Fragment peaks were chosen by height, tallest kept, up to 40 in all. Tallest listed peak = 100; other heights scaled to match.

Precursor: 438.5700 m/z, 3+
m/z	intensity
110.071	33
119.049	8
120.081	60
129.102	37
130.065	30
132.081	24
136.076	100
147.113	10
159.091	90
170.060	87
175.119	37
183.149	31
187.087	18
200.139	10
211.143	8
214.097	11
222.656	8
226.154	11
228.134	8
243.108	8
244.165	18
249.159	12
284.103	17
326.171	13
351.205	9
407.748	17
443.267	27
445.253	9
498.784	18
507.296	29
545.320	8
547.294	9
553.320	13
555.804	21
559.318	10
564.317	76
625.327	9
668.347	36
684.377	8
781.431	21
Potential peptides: {"WNQALQELRR": 0.90}
PTMs: none | Formula: C57H92N20O16 | Monoisotopic mass: 1312.7000 Da | Error: -9.0 ppm | Bonds covered: 7 of 9 | Protein's organism: Homo sapiens | Measured neutral mass: 1312.688 Da | Residues the ladder does not order: Q6-E7, L8-R9
Peak assignments: {"159.091": "imm. W", "175.119": "y1", "222.656": "y3 2+", "284.103": "b2-NH3", "351.205": "y5 2+", "407.748": "y6 2+", "443.267": "y7 2+", "498.784": "y8-NH3 2+", "507.296": "y8 2+", "555.804": "y9-NH3 2+", "564.317": "y9 2+", "684.377": "y5-NH3"}

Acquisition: Source organism: Homo sapiens. Recorded for this sample: material: urine; clinical group: healthy; extract: protein fraction (ultrafiltration retentate, digested); fraction: fraction 7-9; method: LC-MS/MS, Q Exactive. Fragmentation: HCD.